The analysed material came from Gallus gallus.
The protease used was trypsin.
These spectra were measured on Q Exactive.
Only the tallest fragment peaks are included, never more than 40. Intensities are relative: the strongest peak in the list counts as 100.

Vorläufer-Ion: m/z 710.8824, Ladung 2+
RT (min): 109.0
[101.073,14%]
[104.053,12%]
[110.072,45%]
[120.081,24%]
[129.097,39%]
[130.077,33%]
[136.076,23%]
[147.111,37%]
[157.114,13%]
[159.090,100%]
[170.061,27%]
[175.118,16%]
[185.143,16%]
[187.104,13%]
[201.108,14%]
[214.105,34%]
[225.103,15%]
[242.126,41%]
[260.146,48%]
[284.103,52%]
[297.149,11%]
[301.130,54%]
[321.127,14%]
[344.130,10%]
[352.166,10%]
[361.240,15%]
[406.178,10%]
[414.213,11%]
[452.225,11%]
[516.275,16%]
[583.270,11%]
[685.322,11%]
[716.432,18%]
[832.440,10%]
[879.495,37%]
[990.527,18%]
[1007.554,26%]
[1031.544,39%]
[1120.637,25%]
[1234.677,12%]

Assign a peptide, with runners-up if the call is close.
WNIQYNQLTLK
Estimated confidence: confident, 99%
Competing matches: none in contention

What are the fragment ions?
m/z 147.111: y1+
m/z 716.432: y6+
m/z 879.495: y7+
m/z 1007.554: y8+
m/z 1120.637: y9+
m/z 1234.677: y10+
m/z 301.130: b2+
m/z 414.213: b3+
m/z 990.527: y8-NH3+
m/z 284.103: b2-NH3+
m/z 136.076: imm. Y
m/z 159.090: imm. W